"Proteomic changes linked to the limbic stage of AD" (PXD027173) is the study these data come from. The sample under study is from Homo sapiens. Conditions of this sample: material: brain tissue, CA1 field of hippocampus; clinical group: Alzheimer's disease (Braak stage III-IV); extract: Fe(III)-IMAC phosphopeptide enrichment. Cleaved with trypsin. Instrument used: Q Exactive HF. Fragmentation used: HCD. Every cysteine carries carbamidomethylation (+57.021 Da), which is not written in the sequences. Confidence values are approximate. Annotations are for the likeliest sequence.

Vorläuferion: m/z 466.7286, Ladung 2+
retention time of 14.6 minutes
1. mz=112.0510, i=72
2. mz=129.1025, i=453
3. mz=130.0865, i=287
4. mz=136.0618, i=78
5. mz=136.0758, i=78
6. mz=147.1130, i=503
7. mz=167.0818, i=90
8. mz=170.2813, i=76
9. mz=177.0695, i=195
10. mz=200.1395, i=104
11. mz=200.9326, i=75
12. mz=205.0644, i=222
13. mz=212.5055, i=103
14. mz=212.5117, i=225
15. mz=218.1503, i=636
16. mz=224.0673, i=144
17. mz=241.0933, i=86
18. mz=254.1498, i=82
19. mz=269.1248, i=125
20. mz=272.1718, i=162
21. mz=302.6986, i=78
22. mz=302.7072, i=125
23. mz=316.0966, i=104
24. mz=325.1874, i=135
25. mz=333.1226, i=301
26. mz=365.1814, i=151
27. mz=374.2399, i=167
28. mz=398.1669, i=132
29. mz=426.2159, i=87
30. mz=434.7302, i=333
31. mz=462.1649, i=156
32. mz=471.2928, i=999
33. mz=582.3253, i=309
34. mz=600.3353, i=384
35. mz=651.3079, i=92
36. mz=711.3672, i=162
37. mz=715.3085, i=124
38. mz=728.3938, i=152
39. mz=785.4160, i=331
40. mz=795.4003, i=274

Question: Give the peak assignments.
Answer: 129.1025 [y1-H2O] | 130.0865 [y1-NH3] | 147.1130 [y1] | 177.0695 [a2] | 200.1395 [y2-H2O] | 205.0644 [b2] | 218.1503 [y2] | 254.1498 [int. PGV] | 269.1248 [b3-CH4SO] | 316.0966 [b3-NH3] | 325.1874 [int. PGVA] | 333.1226 [b3] | 374.2399 [y4] | 398.1669 [b4-CH4SO] | 434.7302 [precursor-CH4SO^2] | 462.1649 [b4] | 471.2928 [y5] | 582.3253 [y6-H2O] | 600.3353 [y6] | 651.3079 [b7-CH4SO] | 711.3672 [y7-NH3] | 715.3085 [b7] | 728.3938 [y7] | 785.4160 [y8]

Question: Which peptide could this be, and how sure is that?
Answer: M[+15.9949]GQEPGVAK (confident, 99%)

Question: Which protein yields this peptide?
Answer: Claudin-11 (CLDN11, O75508), residues 108 to 116.

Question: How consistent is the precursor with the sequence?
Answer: We calculate m/z 466.7289, so the error is -0.7 ppm.

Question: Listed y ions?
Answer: y1, y2, y4, y5, y6, y7 and y8.

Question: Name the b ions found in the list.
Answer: b2, b3, b4 and b7.